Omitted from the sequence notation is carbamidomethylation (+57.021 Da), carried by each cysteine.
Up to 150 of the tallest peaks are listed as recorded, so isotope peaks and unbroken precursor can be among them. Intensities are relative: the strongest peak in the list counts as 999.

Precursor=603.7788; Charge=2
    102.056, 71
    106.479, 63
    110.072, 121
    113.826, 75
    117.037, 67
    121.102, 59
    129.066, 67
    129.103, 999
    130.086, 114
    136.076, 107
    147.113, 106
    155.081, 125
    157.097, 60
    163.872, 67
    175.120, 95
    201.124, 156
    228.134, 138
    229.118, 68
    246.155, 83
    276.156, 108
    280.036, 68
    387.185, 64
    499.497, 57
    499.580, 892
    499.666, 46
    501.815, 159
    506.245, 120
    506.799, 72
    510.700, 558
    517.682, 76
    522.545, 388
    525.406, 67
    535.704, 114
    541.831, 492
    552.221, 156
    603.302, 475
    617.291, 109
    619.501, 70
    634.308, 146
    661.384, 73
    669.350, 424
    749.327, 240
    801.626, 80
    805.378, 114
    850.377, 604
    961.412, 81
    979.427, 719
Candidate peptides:
- AGVETDGATEEK, very strong, 99%
Chemical formula: C48H79N13O23 | Calculated monoisotopic mass: 1205.5412 Da | Cleavages seen: 8 of 11 | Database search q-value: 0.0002 | From protein: Uncharacterized protein (Tb11.01.0130, Q384H6) | Location: 150-161 | Neutral mass: 1205.543 Da | Residues the ladder does not order: A1-G2, G7-A8, T9-E10
Assignments:
imm(E) 102.06
b2 129.07
y1-H2O 129.10
y1-NH3 130.09
y1 147.11
b3 228.13
y2 276.16
y3-H2O 387.19
y4 506.25
y6 634.31
y7 749.33
y8 850.38
y9-H2O 961.41
y9 979.43

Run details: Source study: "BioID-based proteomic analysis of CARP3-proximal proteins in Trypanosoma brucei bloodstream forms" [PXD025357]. The sample was obtained from Trypanosoma brucei. Recorded for this sample: material: cells; time: bloodstream form. The digestion used trypsin. Acquisition instrument: Q Exactive. These are deconvoluted peaks, so an ion of higher charge, the precursor included, can appear at its 1+ m/z.